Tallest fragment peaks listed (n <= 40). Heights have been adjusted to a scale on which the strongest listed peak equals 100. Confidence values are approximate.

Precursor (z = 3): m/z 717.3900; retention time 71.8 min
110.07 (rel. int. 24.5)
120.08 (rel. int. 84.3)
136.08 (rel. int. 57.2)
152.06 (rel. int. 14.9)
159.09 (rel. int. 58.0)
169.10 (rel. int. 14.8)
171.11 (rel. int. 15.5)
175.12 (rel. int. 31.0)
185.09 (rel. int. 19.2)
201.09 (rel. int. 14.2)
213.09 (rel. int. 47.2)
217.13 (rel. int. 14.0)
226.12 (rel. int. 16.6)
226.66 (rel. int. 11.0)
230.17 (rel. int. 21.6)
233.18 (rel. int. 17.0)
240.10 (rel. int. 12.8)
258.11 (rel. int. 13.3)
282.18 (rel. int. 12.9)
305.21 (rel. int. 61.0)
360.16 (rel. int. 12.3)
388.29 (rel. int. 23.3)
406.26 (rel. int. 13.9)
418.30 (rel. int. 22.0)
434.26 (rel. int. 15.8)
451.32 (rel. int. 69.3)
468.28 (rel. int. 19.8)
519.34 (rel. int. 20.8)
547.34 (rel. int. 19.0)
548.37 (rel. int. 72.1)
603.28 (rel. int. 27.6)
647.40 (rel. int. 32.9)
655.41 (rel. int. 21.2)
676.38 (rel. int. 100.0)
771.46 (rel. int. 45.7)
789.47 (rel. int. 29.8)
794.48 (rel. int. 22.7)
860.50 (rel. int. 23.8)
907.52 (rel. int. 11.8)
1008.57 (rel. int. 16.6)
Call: (tmtpro)-TIQFVDWCPTGFK(tmtpro) (prob. 0.99)
Elemental formula: C89[13C]14H154N18[15N]4O25S; Mass error: -2.1 ppm; Intensity explained: 34%; Bond coverage: 7 of 12; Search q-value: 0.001; Precursor neutral mass: 2149.148 Da; Stretches of unproven order: V5-D6, W7-T10, G11-F12
Ions assigned: 120.08 (imm F) | 451.32 (y1) | 305.21 (whole tag) | 159.09 (imm W) | 647.40 (b3) | 794.48 (b4) | 655.41 (y3) | 519.34 (b2) | 1008.57 (b6) | 406.26 (b1)

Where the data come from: Species sampled: Homo sapiens. The sample: strain: LNCaP; material: nuclear lysate. Digestion enzyme: trypsin. Tandem mass spectra were obtained on Orbitrap Exploris 480 by means of HCD fragmentation.